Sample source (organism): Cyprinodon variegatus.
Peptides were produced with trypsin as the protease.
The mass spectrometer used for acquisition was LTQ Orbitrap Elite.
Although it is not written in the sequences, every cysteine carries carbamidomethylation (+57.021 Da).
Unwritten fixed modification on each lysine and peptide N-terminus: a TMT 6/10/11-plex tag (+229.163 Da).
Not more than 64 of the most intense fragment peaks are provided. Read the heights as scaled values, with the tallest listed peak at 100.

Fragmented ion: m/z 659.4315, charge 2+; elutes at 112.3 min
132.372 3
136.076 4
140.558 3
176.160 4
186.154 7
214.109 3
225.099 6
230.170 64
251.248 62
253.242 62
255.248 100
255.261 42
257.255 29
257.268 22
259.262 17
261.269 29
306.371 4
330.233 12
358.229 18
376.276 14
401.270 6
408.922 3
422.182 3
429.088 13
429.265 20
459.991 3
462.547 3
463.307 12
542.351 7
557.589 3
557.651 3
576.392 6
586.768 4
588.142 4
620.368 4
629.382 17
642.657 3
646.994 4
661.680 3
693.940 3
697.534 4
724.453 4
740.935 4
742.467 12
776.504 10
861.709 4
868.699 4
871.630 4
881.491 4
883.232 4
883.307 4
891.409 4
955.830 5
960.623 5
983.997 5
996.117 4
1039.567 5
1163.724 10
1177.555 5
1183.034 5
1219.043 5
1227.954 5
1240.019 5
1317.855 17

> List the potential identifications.
QAISLLSK (confidence 99%)

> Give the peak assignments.
230.170 [tag ion]; 330.233 [a1+]; 358.229 [b1+]; 376.276 [y1+]; 401.270 [a2+]; 429.265 [b2+]; 463.307 [y2+]; 542.351 [b3+]; 576.392 [y3+]; 629.382 [b4+]; 724.453 [b5-H2O+]; 742.467 [b5+]; 776.504 [y5+]; 960.623 [y7+]; 1317.855 [p+]

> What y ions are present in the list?
y1, y2, y3, y5 and y7.

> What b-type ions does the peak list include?
b1, b2, b3, b4 and b5.